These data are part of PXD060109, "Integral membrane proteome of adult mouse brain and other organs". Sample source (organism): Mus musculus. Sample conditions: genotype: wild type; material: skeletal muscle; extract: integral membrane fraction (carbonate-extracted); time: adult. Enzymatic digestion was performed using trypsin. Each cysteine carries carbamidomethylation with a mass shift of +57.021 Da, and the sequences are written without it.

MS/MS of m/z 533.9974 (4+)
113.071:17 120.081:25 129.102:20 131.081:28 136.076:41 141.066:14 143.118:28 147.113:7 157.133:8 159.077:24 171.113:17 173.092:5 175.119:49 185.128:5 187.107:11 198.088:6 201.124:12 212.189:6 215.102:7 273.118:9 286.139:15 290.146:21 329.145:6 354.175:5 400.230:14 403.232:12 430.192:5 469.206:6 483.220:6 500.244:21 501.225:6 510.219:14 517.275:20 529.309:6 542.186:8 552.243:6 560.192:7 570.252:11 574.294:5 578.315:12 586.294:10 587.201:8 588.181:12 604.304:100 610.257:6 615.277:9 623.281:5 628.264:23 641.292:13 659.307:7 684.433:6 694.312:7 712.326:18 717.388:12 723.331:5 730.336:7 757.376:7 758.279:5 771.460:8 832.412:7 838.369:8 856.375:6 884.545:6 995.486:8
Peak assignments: a2 131.081 | immonium Y 136.076 | b2-H2O 141.066 | AV-CO internal 143.118 | b2 159.077 | AV internal 171.113 | TA internal 173.092 | y1 175.119 | VD-CO internal 187.107 | b3-H2O 198.088 | IS internal 201.124 | VD internal 215.102 | b4 273.118 | VAD internal 286.139 | y2 290.146 | GGVD internal 329.145 | b5-H2O 354.175 | y3 403.232 | SNID internal 430.192 | b6-H2O 469.206 | y4-NH3 500.244 | y8^2 510.219 | y4 517.275 | b7-H2O 570.252 | y5-H2O 586.294 | y5 604.304 | b8-H2O 641.292 | b9-H2O 712.326 | y6 717.388 | b9 730.336 | y7-H2O 838.369 | y7 856.375
Proposed peptide: GTGGVDTAAVADVYDISNIDR with an aluminium ion in place of three protons (+23.958 Da) (unlocalised), high
Protein: Creatine kinase S-type, mitochondrial (Ckmt2, Q6P8J7)
Residues: 355-375
Protein's organism: Mus musculus
Neutral mass: 2131.960 Da